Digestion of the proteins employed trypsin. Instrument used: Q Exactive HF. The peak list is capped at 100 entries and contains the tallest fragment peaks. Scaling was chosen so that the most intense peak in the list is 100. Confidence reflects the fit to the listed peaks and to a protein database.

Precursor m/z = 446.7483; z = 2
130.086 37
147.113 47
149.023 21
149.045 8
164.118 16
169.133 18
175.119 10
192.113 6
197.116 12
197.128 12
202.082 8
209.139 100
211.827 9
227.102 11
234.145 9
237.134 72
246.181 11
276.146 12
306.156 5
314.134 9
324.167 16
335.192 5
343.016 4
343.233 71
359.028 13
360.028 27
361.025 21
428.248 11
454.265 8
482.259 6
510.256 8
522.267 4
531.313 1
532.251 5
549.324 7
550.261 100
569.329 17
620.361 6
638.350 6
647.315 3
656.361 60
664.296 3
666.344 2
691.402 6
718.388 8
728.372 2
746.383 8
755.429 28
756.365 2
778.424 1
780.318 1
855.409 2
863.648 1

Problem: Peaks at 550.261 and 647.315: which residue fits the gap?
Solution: The distance between the peaks is 97.054, which fits the residue mass of proline (P), 97.053.

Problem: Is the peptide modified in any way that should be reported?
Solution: Nope.

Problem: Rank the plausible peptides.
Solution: {"HVSPEPVK": "99%"}

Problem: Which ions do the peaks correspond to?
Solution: 209.14 a2, 550.26 b5, 237.13 b2, 343.23 y3, 656.36 y6, 147.11 y1, 130.09 y1-NH3, 755.43 y7, 169.13 PV-CO internal, 569.33 y5, 324.17 b3, 197.13 PV internal, 227.10 PE internal, 246.18 y2, 314.13 SPE internal, 718.39 a7, 454.27 y4-H2O, 746.38 b7, 638.35 y6-H2O, 532.25 b5-H2O, 306.16 b3-H2O, 522.27 a5, 647.32 b6, 728.37 b7-H2O

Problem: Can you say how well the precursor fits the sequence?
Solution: Since the calculated m/z is 446.7480, the error works out to +0.7 ppm.

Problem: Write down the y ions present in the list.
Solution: y1, y2, y3, y5, y6 and y7.

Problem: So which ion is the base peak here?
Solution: m/z: 209.139 | Ion: a2 | Description: the first 2 residues (HV), charge 1+, minus CO